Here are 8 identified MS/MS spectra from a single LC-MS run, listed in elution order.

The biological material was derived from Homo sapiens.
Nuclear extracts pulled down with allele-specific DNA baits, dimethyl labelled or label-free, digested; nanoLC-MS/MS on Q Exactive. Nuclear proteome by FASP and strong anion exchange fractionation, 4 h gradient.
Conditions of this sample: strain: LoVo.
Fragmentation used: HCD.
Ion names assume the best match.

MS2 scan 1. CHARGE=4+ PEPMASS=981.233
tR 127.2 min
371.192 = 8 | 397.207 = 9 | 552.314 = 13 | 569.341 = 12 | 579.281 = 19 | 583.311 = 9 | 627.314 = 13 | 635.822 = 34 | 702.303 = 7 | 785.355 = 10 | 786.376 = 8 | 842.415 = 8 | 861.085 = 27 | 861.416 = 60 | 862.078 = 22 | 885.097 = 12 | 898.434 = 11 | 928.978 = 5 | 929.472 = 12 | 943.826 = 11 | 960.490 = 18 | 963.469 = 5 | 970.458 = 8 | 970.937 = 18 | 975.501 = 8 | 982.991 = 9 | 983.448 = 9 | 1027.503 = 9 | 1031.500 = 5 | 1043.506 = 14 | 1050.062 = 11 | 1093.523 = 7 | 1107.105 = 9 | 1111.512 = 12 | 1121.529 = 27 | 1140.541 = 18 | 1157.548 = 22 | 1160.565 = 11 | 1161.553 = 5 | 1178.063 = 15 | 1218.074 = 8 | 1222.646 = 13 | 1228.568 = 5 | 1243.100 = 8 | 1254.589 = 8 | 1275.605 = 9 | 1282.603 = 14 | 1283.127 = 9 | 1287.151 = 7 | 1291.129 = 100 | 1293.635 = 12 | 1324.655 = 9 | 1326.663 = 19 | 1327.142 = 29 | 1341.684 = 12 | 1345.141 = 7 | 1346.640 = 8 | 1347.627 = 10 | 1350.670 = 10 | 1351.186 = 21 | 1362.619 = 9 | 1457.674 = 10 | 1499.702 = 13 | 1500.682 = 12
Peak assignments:
ion	m/z
int(QEI)	371.192
int(PEIG)	397.207
b5-NH3	552.314
b5	569.341
b11 2+	579.281
b12-NH3 2+	627.314
b12 2+	635.822
y15 2+	842.415
y23 3+	861.085
y23 3+ M+1	861.416
b9-NH3	898.434
y8	960.490
y17 2+	963.469
y18 2+	1027.503
b10	1043.506
y20 2+	1121.529
b11-NH3	1140.541
b11	1157.548
y21 2+	1178.063
y11	1275.605
y23-NH3 2+	1282.603
y23 2+	1291.129
b13-NH3	1324.655
y24 2+	1326.663
b13	1341.684
y12	1362.619
y13	1499.702
Leading candidate: [Carbamyl]-KGINLSSGDQNLAPEIGMQEIALHSGEEPHAEEHLK [probable]
Modified residues: carbamylation on the N-terminus | Molecular formula: C166H265N49O59S | Source protein: Protein SON (SON, P18583) | Protein's organism: Homo sapiens | Stretches of unproven order: K1-L5, S6-Q10, P14-E15, G17-M18, E20-I21, A22-L23, G26-E28, P29-K36

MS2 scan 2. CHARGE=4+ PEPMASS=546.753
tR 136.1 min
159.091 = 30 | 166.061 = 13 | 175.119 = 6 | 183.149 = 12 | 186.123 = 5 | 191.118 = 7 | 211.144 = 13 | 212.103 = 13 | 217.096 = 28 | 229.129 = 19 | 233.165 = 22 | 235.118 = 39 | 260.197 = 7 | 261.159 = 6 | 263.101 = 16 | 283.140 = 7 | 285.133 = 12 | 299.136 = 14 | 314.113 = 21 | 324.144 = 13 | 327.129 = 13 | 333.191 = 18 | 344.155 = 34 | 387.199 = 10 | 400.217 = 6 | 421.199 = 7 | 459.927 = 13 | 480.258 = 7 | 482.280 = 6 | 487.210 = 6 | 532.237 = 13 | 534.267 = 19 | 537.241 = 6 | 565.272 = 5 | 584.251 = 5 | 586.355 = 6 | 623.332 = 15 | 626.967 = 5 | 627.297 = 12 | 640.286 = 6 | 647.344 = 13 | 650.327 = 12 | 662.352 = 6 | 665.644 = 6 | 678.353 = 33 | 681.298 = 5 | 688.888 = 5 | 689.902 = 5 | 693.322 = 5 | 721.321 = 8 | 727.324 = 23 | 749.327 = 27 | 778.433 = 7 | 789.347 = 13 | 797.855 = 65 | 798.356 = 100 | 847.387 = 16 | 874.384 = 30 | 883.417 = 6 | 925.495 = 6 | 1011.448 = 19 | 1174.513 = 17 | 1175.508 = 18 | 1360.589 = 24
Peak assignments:
ion	m/z
immonium W	159.091
y2	333.191
int(DGKV)	400.217
int(PHW)	421.199
y3	480.258
int(HWY)	487.210
y11 3+	532.237
y14 3+	626.967
y14 3+ M+1	627.297
y4	640.286
int(PHWYH)	721.321
y5	727.324
y10 2+	749.327
y11-NH3 2+	789.347
y11 2+	797.855
y11 2+ M+1	798.356
y12 2+	847.387
y6	874.384
y7	1011.448
y8	1174.513
y8 M+1	1175.508
y9	1360.589
Leading candidate: [Carbamyl]-FDGKVPHWYHFSC[Carbamidomethyl]FWK [secure]
Modified residues: carbamylation on the N-terminus and carbamidomethylation on C13 | Molecular formula: C107H134N26O23S | Source protein: Poly [ADP-ribose] polymerase 1 (PARP1, P09874) | Protein's organism: Homo sapiens | Stretches of unproven order: F1-D2, G3-K4, W15-K16

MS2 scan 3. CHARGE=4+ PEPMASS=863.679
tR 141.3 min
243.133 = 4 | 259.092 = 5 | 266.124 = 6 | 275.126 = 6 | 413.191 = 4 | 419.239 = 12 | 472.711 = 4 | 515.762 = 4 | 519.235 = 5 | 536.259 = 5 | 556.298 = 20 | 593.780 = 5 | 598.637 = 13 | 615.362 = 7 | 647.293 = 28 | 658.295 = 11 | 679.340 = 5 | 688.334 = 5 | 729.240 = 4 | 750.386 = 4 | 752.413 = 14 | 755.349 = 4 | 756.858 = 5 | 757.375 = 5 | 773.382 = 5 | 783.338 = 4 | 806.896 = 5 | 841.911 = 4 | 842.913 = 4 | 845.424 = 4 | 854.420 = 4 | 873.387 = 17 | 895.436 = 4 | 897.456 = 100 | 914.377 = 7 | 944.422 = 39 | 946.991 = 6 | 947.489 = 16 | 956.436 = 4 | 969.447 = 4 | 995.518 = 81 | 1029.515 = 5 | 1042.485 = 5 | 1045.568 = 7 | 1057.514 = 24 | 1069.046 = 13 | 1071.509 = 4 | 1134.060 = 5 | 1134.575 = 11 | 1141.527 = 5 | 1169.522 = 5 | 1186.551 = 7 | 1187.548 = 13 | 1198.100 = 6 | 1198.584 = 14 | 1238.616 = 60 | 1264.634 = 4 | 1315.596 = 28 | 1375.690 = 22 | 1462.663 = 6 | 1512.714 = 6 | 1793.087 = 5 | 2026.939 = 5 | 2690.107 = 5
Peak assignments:
ion	m/z
int(IE)	243.133
int(EE)	259.092
int(HQ)	266.124
int(HH)	275.126
int(FHQ)	413.191
int(PALH)	419.239
b8 2+	472.711
b4	519.235
int(PALHH)	556.298
b10 2+	593.780
y15 3+	598.637
int(PVPALH)	615.362
b5	647.293
b11 2+	658.295
y11-H2O 2+	679.340
y11 2+	688.334
y12 2+	756.858
b7	873.387
y7	895.436
y15 2+	897.456
b8	944.422
y16 2+	946.991
y17 2+	995.518
a9	1029.515
y8	1042.485
b9	1057.514
y18 2+	1069.046
b10-NH3	1169.522
b10	1186.551
y20 2+	1198.100
y10	1238.616
b11	1315.596
y11	1375.690
b12	1462.663
y12	1512.714
Leading candidate: AYFHQPEAIEEFPVPALHHPVFQQESFTR [secure]
Modified residues: none | Molecular formula: C162H227N41O44 | Source protein: Methylated-DNA--protein-cysteine methyltransferase (MGMT, P16455) | Protein's organism: Homo sapiens | Stretches of unproven order: A1-H4, P6-E7, P15-L17, P20-V21, Q23-R29

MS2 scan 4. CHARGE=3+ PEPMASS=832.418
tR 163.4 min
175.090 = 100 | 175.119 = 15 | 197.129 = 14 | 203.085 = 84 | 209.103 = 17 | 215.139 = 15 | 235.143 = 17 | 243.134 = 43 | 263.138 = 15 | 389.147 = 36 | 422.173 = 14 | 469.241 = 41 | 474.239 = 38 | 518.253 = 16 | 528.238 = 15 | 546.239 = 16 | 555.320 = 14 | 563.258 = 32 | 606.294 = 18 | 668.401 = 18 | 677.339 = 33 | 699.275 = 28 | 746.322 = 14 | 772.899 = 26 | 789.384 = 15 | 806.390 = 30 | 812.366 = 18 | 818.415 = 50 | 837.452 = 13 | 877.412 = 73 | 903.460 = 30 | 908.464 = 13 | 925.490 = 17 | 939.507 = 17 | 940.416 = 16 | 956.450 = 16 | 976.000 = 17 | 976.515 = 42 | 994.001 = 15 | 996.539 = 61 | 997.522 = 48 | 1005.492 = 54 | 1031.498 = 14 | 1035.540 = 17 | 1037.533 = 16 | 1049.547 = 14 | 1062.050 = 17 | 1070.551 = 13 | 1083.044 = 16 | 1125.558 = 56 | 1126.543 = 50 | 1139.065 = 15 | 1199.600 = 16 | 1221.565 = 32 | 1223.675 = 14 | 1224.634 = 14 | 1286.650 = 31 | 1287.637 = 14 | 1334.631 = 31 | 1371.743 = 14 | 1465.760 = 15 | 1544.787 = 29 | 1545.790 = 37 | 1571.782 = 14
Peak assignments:
ion	m/z
y2-H2O	243.134
y4	469.241
y5	606.294
y6	677.339
y14 2+	772.899
y7	806.390
y8	877.412
y17 2+	976.000
y9	1005.492
y20 2+	1125.558
y14	1544.787
y14 M+1	1545.790
Leading candidate: [Carbamyl]-AMEGIFMKPSELLKAEAHHAEL [probable]
Modified residues: carbamylation on the N-terminus | Molecular formula: C110H175N29O33S2 | Source protein: Stromal cell-derived factor 2 (SDF2, Q99470) | Protein's organism: Homo sapiens | Stretches of unproven order: A1-M2, E3-I5, F6-K8, P9-L13, H19-L22

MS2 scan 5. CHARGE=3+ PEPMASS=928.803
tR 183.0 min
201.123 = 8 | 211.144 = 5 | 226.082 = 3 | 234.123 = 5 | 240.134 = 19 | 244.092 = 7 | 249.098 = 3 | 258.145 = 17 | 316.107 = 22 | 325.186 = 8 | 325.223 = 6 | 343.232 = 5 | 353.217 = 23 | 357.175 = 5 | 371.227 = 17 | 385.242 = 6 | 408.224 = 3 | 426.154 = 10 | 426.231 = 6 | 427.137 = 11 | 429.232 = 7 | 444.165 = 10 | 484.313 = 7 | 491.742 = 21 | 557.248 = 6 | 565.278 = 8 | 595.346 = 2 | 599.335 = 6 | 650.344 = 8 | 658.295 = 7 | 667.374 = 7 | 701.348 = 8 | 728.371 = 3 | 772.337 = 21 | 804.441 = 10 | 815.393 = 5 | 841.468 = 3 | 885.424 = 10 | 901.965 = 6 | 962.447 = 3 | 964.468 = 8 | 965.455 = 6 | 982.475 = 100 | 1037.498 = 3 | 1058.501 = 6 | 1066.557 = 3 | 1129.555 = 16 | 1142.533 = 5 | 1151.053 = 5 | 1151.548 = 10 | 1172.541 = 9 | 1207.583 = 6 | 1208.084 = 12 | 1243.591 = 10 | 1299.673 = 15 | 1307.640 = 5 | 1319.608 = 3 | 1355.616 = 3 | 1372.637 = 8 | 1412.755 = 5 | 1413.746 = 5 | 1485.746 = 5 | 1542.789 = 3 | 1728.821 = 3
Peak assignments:
ion	m/z
int(SL)	201.123
int(PL)	211.144
int(NE-H2O)	226.082
b3-H2O	240.134
int(NE)	244.092
b3	258.145
y2	316.107
int(PLN)	325.186
a4	343.232
b4-H2O	353.217
int(NEL)	357.175
b4	371.227
y3-H2O	426.154
int(PLNT)	426.231
y3-NH3	427.137
int(SLID)	429.232
y3	444.165
b5	484.313
y8 2+	491.742
y4	557.248
y9 2+	565.278
b6	599.335
b12 2+	650.344
y5	658.295
int(PLNTIQ)	667.374
y6	772.337
b8	841.468
y7	885.424
b16 2+	901.965
y8-H2O	964.468
y8-NH3	965.455
y8	982.475
y9	1129.555
y19-NH3 2+	1142.533
y19 2+	1151.053
y19 2+ M+1	1151.548
y20 2+	1207.583
y20 2+ M+1	1208.084
y10	1243.591
b12	1299.673
y22 2+	1307.640
y11-NH3	1355.616
y11	1372.637
b13	1412.755
y14	1728.821
Leading candidate: AVSLIDLESKNELENFPLNTIQHC[Carbamidomethyl] [secure]
Modified residues: carbamidomethylation on C24 | Molecular formula: C121H194N32O41S | Source protein: Epidermal growth factor receptor kinase substrate 8 (EPS8, Q12929) | Protein's organism: Homo sapiens | Stretches of unproven order: A1-V2, L7-E8, S9-K10, N11-E12, H23-C24

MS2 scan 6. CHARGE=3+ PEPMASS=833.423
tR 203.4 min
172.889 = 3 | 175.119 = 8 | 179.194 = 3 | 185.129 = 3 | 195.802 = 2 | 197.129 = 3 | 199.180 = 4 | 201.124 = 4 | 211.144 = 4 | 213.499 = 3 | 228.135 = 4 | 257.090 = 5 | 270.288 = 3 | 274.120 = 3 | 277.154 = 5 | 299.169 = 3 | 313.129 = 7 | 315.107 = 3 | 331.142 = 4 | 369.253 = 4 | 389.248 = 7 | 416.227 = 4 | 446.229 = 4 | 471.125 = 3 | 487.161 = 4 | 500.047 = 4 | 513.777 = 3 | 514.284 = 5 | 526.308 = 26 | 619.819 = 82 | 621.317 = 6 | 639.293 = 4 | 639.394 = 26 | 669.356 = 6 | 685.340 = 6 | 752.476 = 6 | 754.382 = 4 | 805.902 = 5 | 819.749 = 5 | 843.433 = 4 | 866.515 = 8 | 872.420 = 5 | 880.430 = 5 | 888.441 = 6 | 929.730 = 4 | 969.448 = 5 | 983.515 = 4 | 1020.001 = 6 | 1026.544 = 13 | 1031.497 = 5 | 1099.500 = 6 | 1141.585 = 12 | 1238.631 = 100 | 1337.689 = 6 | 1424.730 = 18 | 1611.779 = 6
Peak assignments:
ion	m/z
y1	175.119
int(VP)	197.129
int(NL)	228.135
int(LC[Carbamidomethyl])	274.120
int(GLC[Carbamidomethyl])	331.142
y3	389.248
int(PDC[Carbamidomethyl]N)	487.161
y8 2+	513.777
y4	526.308
y10 2+	619.819
y5	639.394
y11 2+	669.356
y6	752.476
y13 2+	805.902
y7	866.515
b7	888.441
y8	1026.544
y9	1141.585
y10	1238.631
y11	1337.689
y12	1424.730
Leading candidate: [Carbamyl]-WSGLC[Carbamidomethyl]KLWSVPDC[Carbamidomethyl]NLLHTLR [probable] or WSGLC[Carbamidomethyl]K[Carbamyl]LWSVPDC[Carbamidomethyl]NLLHTLR [outside chance]
Localization is not certain.
Modified residues: carbamylation on the N-terminus, carbamidomethylation on C5 and carbamidomethylation on C13 | Molecular formula: C111H172N32O30S2 | Source protein: U4/U6 small nuclear ribonucleoprotein Prp4 (PRPF4, O43172) | Protein's organism: Homo sapiens | Stretches of unproven order: W1-L7, T18-L19

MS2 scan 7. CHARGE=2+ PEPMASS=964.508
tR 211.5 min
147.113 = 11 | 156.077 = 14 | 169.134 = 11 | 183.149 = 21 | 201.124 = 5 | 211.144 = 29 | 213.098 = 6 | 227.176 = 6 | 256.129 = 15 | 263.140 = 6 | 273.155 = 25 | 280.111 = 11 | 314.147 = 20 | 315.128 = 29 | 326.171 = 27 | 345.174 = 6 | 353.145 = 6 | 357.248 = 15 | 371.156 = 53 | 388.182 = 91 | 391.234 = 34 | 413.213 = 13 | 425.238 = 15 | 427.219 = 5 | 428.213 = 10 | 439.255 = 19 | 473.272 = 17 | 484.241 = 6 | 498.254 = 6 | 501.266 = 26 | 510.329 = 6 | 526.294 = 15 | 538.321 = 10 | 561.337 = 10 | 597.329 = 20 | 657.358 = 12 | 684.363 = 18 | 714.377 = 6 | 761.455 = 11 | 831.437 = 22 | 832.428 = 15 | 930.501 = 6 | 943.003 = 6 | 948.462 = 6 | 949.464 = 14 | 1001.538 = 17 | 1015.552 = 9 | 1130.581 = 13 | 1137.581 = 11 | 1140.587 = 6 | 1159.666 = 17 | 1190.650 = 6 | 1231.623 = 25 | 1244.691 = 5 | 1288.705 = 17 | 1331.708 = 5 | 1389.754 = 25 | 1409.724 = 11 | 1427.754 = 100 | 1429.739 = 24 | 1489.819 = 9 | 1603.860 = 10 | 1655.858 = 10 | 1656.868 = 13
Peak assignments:
ion	m/z
y1	156.077
int(LP-CO)	183.149
int(VT)	201.124
int(LP)	211.144
y2	213.098
b2-NH3	256.129
b2	273.155
y3	314.147
int(DLP)	326.171
b3-NH3	371.156
b3	388.182
y4	413.213
int(DLPV)	425.238
int(PVTE)	427.219
a4	473.272
b4-NH3	484.241
int(PVTEA)	498.254
b4	501.266
y5	526.294
y6	597.329
y7	684.363
y14 2+	714.377
y8	831.437
y9	930.501
y10	1001.538
y11	1130.581
y12	1231.623
b12	1331.708
y14-H2O	1409.724
y14	1427.754
y16	1655.858
y16 M+1	1656.868
Leading candidate: [Carbamyl]-TKDLPVTEAVFSALVTGH [secure]
Modified residues: carbamylation on the N-terminus | Molecular formula: C86H138N22O28 | Source protein: Leucine-rich PPR motif-containing protein, mitochondrial (LRPPRC, P42704) | Protein's organism: Homo sapiens | Stretches of unproven order: T1-K2, P5-V6

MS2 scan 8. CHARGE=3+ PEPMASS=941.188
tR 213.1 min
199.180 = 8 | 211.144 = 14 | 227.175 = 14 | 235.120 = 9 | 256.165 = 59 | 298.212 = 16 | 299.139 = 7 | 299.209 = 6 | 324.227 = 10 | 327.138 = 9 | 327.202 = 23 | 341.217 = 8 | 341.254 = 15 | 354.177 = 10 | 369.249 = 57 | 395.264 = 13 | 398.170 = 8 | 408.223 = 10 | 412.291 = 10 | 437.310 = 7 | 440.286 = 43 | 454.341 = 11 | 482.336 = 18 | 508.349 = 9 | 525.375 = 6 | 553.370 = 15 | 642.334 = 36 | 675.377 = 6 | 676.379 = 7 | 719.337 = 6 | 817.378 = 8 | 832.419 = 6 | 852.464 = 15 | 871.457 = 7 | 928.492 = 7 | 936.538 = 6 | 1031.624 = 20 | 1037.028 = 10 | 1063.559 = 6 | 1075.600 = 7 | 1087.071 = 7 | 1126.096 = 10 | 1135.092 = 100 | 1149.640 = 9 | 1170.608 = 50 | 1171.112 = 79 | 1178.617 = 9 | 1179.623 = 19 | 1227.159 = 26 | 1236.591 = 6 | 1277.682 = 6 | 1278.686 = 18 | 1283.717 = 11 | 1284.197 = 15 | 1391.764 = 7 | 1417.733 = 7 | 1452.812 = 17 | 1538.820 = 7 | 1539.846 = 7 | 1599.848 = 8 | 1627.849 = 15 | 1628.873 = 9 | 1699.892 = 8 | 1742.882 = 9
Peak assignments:
ion	m/z
int(IL-CO)	199.180
int(LP)	211.144
int(IL)	227.175
int(PH)	235.120
b3	256.165
int(AIL)	298.212
int(LPL)	324.227
a4	341.254
b4	369.249
int(LLAP)	395.264
y3	408.223
a5	454.341
b5	482.336
a6	525.375
b6	553.370
y5	642.334
y7	852.464
y15 2+	871.457
y18 2+	1037.028
y20-H2O 2+	1126.096
y20 2+	1135.092
y10	1149.640
y21 2+	1170.608
y21 2+ M+1	1171.112
y22 2+	1227.159
y12	1452.812
Leading candidate: AAILLAPVSMLSSDFRPSLPLPHFNK [probable]
Modified residues: none | Molecular formula: C131H209N33O34S | Source protein: WD repeat-containing protein 18 (WDR18, Q9BV38) | Protein's organism: Homo sapiens | Stretches of unproven order: A1-I3, P7-V8, S9-L11, S12-D14, F15-R16, P17-L19, P20-L21, P22-H23, F24-K26